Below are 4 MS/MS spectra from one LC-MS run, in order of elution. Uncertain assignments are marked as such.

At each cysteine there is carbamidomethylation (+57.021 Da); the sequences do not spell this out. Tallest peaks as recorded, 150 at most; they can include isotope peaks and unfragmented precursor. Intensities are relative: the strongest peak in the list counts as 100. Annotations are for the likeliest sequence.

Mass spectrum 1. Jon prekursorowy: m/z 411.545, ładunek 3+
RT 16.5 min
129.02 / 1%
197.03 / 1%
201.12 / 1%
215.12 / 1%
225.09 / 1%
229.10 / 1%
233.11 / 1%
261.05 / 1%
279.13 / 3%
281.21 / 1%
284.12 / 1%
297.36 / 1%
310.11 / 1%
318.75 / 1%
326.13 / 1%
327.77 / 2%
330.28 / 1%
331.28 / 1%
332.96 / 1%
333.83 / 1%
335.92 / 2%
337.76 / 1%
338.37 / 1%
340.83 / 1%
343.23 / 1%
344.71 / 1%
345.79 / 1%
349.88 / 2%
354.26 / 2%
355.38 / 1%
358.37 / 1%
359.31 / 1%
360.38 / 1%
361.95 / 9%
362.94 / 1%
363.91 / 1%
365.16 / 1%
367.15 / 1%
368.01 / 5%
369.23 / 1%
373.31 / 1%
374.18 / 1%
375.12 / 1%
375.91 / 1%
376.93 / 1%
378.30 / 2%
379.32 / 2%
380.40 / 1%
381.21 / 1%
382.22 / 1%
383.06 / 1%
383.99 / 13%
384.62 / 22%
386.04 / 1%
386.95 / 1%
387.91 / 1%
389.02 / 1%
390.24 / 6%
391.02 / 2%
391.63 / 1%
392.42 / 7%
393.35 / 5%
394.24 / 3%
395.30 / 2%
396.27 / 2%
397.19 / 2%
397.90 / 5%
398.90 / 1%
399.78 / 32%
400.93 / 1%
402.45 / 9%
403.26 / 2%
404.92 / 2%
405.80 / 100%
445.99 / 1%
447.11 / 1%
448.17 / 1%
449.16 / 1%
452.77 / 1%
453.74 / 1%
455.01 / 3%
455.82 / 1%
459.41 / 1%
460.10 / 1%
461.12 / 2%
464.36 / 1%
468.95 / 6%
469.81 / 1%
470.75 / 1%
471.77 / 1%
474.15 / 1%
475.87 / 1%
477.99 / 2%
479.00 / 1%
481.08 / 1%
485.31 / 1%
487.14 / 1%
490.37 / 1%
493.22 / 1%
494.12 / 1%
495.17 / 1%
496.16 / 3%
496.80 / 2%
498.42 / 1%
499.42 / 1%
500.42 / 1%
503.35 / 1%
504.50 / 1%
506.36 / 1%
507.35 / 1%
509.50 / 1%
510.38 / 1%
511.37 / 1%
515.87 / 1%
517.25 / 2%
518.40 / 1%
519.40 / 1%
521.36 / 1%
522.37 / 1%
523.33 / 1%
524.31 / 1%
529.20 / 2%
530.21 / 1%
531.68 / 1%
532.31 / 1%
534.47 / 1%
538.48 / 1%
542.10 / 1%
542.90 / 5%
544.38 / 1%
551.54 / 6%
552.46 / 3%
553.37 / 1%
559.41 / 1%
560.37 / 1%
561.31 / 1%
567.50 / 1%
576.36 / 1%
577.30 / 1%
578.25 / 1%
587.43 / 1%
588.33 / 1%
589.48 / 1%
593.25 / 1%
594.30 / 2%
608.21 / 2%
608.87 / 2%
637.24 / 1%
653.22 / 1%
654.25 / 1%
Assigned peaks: none made
Best match: no reliable match

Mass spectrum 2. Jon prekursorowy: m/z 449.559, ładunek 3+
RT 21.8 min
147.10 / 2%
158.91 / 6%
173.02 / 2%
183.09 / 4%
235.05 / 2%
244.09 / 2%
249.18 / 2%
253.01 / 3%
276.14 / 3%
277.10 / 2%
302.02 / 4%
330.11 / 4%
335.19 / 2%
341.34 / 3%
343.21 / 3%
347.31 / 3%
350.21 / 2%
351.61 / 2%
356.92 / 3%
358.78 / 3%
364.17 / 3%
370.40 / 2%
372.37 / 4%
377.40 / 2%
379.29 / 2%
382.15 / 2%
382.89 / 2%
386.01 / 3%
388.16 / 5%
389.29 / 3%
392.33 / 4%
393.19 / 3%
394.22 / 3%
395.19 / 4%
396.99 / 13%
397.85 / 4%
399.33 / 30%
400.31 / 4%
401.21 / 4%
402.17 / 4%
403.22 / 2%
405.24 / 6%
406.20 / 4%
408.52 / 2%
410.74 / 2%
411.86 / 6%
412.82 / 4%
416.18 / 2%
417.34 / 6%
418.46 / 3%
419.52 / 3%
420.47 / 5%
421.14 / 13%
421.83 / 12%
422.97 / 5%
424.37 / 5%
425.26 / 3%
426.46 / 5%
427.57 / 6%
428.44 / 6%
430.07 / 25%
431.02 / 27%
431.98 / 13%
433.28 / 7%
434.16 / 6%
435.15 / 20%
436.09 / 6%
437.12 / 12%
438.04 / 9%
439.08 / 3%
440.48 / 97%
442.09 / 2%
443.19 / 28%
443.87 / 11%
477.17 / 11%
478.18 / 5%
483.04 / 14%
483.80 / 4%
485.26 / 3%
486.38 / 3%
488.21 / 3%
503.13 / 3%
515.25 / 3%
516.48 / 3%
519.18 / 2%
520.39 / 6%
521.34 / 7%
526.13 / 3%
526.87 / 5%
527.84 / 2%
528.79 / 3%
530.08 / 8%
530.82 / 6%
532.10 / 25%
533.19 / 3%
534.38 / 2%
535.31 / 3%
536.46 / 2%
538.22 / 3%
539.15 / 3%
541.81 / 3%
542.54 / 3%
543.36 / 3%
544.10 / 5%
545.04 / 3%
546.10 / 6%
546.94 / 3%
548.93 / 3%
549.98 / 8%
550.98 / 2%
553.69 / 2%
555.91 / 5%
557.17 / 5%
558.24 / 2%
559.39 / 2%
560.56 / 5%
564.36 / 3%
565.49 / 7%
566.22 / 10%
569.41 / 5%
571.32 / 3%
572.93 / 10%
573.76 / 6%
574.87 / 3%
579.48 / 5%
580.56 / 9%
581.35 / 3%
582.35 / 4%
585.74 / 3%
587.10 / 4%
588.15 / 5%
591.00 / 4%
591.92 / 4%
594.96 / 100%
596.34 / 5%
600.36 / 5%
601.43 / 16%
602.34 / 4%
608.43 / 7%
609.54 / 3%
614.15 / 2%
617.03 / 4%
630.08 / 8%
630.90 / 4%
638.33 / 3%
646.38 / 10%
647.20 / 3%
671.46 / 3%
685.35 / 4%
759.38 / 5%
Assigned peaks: none made
Best match: no peptide assigned

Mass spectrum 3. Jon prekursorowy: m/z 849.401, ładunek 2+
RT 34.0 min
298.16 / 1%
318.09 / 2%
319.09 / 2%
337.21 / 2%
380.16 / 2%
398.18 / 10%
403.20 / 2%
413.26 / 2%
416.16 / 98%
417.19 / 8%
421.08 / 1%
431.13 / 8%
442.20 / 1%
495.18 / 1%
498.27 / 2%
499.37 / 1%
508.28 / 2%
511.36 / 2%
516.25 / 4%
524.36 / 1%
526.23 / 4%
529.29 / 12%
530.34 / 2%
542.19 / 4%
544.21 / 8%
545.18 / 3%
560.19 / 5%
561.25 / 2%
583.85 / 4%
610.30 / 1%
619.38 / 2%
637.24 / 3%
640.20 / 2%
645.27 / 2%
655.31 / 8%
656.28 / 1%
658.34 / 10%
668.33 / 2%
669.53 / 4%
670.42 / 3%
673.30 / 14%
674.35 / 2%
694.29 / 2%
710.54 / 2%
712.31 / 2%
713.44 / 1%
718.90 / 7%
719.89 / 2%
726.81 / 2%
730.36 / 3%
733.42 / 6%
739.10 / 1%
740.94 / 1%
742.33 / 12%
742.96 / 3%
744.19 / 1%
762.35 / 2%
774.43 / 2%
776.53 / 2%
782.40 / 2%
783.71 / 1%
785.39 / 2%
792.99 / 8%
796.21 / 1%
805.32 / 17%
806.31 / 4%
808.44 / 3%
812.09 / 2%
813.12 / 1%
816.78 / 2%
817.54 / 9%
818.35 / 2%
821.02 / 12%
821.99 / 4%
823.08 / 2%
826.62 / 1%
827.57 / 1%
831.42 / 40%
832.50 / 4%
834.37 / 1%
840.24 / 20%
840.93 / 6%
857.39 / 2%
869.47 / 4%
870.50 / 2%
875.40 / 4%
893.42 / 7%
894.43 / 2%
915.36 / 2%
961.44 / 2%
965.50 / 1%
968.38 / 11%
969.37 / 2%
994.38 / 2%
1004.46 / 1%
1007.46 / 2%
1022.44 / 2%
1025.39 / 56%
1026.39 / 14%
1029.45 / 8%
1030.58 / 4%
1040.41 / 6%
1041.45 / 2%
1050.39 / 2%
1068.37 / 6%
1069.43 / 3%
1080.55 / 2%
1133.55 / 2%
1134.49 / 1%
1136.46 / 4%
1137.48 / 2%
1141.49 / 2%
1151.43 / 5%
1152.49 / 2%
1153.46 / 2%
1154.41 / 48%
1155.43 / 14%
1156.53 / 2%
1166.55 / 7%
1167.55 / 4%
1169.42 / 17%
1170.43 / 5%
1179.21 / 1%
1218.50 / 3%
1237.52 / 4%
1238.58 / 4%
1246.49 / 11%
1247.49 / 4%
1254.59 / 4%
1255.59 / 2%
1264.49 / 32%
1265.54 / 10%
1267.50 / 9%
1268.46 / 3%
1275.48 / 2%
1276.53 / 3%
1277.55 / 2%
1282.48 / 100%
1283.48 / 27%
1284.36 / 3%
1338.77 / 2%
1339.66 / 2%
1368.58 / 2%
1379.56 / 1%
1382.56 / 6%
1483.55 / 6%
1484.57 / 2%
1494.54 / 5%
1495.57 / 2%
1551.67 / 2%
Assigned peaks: none made
Best match: unidentified

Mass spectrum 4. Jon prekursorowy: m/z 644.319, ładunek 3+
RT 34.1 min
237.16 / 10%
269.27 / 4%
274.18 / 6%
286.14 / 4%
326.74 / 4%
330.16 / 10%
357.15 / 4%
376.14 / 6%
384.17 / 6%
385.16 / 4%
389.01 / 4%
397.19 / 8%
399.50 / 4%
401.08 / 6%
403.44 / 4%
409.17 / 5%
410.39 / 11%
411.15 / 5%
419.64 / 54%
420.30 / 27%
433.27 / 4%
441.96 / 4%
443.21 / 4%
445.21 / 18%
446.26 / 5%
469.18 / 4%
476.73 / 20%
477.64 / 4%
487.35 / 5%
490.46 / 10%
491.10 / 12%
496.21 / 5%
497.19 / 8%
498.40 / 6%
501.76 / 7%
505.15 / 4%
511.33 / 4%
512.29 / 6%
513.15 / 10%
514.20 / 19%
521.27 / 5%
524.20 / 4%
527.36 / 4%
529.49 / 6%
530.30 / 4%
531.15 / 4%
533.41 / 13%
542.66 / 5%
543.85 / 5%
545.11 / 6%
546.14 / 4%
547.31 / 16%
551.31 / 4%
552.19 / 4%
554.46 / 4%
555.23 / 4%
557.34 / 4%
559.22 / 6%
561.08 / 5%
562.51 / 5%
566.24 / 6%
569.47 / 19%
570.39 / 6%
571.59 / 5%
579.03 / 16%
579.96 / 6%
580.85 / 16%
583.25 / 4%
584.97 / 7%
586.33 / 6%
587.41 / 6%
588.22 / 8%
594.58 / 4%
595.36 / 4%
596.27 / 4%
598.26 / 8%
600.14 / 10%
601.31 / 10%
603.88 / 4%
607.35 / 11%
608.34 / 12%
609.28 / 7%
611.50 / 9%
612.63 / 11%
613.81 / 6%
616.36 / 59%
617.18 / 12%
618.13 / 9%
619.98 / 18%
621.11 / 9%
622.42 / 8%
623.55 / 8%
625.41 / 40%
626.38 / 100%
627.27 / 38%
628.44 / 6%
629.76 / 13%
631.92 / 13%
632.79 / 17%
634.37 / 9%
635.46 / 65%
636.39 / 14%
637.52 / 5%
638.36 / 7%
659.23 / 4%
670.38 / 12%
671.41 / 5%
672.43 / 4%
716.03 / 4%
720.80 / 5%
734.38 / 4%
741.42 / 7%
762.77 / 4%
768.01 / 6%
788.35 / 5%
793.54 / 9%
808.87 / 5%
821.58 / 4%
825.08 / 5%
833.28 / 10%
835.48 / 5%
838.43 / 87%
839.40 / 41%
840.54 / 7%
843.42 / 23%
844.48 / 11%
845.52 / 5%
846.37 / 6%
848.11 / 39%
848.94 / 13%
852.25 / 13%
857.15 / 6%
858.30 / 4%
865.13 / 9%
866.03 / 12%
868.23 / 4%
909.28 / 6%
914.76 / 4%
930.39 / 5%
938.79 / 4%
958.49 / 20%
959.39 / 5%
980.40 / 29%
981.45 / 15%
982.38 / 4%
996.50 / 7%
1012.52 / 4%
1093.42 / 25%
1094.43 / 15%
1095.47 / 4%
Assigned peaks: 512.29: y4; 569.47: y5 +G; 670.38: y6 +T; 741.42: y7 +A; 838.43: y8 +P; 419.64: y8^2; 476.73: y9^2 +I; 848.11: y14^2; 611.50: y15^3 +H; 237.16: b2 +VH; 397.19: b3 +C; 833.28: b6 +CLY; 980.40: b7 +F; 1093.42: b8 +I; 547.31: b8^2; 622.42: b10-H2O^2 or y11-H2O^2; 570.39: y5 iso1; 671.41: y6 iso1; 839.40: y8 iso1; 981.45: b7 iso1; 1094.43: b8 iso1
Best match: VHCCLYFIPATGHSLR
P(correct): 90%

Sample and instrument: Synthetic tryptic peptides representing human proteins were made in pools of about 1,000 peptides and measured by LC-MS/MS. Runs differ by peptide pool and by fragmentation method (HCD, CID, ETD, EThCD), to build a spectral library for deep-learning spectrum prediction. Sample conditions: run type: standard; material: synthetic tryptic peptide pool. The measurements used Orbitrap Fusion ETD as the mass spectrometer and CID for fragmentation. Fragments were measured at unit resolution, so match them within 0.5 m/z. Material: synthetic peptides.